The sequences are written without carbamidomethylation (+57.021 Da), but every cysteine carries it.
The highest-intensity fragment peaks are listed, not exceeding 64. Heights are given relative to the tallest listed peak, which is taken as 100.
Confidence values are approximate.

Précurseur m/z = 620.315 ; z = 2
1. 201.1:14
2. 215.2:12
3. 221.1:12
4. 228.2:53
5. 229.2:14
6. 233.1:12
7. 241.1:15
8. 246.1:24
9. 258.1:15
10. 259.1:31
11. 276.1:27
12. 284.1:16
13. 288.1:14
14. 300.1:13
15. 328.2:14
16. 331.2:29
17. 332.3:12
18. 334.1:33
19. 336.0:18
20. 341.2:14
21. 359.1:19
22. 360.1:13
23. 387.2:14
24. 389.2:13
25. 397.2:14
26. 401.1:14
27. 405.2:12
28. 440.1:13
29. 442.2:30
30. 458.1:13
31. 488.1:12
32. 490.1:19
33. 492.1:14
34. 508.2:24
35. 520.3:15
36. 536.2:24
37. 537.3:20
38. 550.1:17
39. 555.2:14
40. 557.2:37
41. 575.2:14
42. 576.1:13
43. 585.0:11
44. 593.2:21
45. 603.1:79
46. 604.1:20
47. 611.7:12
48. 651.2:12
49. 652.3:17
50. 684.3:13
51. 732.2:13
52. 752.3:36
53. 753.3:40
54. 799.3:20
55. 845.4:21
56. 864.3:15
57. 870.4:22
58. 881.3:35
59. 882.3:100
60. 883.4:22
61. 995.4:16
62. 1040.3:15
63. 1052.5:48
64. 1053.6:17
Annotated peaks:
276.1  y2 +TR
389.2  y3 +L
536.2  y4 +F
651.2  y5 +D
752.3  y6 +T
881.3  y7 +E
246.1  b3 +TSG
359.1  b4 +I
488.1  b5 +E
258.1  y2-18
864.3  y7-17
341.2  b4-18
331.2  a4
Call: TSGIETDFLTR
ID confidence: 0.99
Theoretical neutral mass: 1238.6143 Da
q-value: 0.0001
Source protein: Polyketide biosynthesis 3-hydroxy-3-methylglutaryl-ACP synthase PksG (pksG, P40830)
Protein positions: 273-283
Precursor neutral mass: 1238.615 Da
Order not shown by the fragments: T1-G3, T10-R11

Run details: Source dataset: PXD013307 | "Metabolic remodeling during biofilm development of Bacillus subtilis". The sample derives from Bacillus subtilis subsp. subtilis NCIB 3610 = ATCC 6051 = DSM 10. Conditions of this sample: strain: NCIB 3610; material: pellicle biofilm cells; time: 28 h. Enzymatic digestion was performed using trypsin. Fragmentation | HCD. MS2 resolution: low (0.5 m/z tolerance).